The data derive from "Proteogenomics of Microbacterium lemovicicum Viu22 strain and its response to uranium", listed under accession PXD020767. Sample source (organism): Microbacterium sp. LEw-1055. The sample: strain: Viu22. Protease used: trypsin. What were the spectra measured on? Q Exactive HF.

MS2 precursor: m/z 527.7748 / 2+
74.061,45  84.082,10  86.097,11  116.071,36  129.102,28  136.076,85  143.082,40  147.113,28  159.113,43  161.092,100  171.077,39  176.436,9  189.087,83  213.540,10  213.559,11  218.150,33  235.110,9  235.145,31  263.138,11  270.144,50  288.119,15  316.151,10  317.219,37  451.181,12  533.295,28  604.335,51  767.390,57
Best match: TSVYATDVAK, probability 99%
Modified residues: none; Formula: C46H75N11O17; Precursor mass error: +0.8 ppm; Backbone bonds with an ion: 7 of 9; Protein: Multifunctional oxoglutarate decarboxylase/oxoglutarate dehydrogenase thiamine pyrophosphate-binding subunit/dihydrolipoyllysine-residue succinyltransferase subunit (kgd, A0A2T7WZG9); Protein positions: 707-716; Measured neutral mass: 1053.535 Da; Residues the ladder does not order: T1-S2, T6-D7
Fragment assignments: {"147.113": "y1 +K", "218.150": "y2 +A", "317.219": "y3 +V", "533.295": "y5 +TD", "604.335": "y6 +A", "767.390": "y7 +Y", "189.087": "b2 +TS", "129.102": "y1-H2O", "171.077": "b2-H2O", "270.144": "b3-H2O", "74.061": "a1", "161.092": "a2", "235.110": "YA internal", "235.145": "VY-CO internal", "263.138": "VY internal", "288.119": "ATD internal", "316.151": "TDV internal", "451.181": "YATD internal", "84.082": "K-NH3 immonium", "136.076": "Y immonium"}